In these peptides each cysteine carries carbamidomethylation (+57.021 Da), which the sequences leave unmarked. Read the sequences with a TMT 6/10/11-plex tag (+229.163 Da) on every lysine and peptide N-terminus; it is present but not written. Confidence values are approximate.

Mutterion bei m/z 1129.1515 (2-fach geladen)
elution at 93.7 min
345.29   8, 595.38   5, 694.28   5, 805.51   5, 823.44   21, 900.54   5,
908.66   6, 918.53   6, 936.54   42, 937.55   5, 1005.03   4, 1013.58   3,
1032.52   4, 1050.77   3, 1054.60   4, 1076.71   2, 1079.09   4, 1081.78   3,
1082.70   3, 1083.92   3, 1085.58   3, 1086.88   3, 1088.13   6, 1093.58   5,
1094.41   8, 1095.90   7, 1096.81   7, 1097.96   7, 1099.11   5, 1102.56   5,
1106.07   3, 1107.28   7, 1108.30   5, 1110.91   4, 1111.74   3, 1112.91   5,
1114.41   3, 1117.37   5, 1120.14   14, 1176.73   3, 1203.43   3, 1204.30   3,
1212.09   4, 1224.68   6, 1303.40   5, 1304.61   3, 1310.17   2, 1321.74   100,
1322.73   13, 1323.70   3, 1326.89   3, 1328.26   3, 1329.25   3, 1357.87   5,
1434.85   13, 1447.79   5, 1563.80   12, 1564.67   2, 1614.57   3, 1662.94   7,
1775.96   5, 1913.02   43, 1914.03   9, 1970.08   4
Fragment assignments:
  345.29 b1
  595.38 b3
  694.28 b4
  805.51 b5-H2O
  823.44 b5
  900.54 y8
  908.66 a6
  918.53 b6-H2O
  936.54 b6
  937.55 b6 isotope
  1013.58 y9
  1102.56 a8
  1120.14 p-H2O^2+
  1224.68 y11
  1321.74 y12
  1322.73 y12 isotope
  1357.87 b10
  1434.85 y13
  1563.80 y14
  1564.67 y14 isotope
  1662.94 y15
  1775.96 y16
  1913.02 y17
  1914.03 y17 isotope
  1970.08 b16
Likeliest peptide: N(+0.98)HLVEIPPNLPSSLVELR [very high]
Modifications: deamidation on N1
Precursor error: +9.0 ppm
Bond coverage: 10 of 17
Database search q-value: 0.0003
Organism: Homo sapiens
Measured neutral mass: 2256.288 Da

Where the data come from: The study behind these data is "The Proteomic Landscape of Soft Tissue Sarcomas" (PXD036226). The biological source of the sample is Homo sapiens. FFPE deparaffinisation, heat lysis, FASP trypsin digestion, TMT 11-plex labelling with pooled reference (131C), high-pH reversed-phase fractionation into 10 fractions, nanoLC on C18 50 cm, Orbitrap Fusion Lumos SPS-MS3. The sample: material: formalin-fixed paraffin-embedded tumour tissue; clinical group: soft tissue sarcoma; mixed: 10 sarcoma patient samples plus pooled reference; fraction: high-pH fraction 04. The proteins underwent trypsin digestion. Instrument used: Orbitrap Fusion Lumos. Fragmentation used: CID. Fragment m/z values are accurate only to about 0.5.